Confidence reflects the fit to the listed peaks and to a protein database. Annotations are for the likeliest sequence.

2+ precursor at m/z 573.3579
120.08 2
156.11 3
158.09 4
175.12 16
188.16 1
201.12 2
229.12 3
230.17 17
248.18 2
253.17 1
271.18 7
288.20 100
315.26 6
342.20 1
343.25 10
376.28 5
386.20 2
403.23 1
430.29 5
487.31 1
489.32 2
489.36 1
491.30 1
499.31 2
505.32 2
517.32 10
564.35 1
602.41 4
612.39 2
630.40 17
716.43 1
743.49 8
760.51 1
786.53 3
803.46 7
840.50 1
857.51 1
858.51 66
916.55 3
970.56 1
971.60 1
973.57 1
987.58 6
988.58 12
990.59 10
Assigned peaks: 288.20 is y_2; 858.51 is b_6; 230.17 is intact tag; 630.40 is b_4; 175.12 is y_1; 517.32 is b_3; 343.25 is b_1; 743.49 is b_5; 271.18 is y_2-NH3; 803.46 is y_7; 315.26 is a_1; 430.29 is b_2; 602.41 is a_4; 158.09 is y_1-NH3; 229.12 is internal-LD; 612.39 is b_4-H2O; 201.12 is internal-SL; 499.31 is b_3-H2O; 386.20 is y_3-NH3; 489.32 is a_3; 840.50 is b_6-H2O; 564.35 is p-H2O++; 716.43 is y_6; 403.23 is y_3; 971.60 is b_7; 342.20 is internal-LLD
Rank 1: (+229.16)-LSSLLDLR
Conf.: very strong
Other possibilities: nothing close
Chemical formula: C48[13C]4H93N12[15N]O15
Monoisotopic mass: 1144.7019 Da
Precursor mass error: -0.5 ppm
Explained intensity: 84%
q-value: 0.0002
Neutral mass: 1144.701 Da

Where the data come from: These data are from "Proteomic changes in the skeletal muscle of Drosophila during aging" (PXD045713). The biological material was derived from Drosophila melanogaster. Proteins were subjected to digestion with trypsin. Acquisition details: instrument Orbitrap Fusion, fragmentation HCD.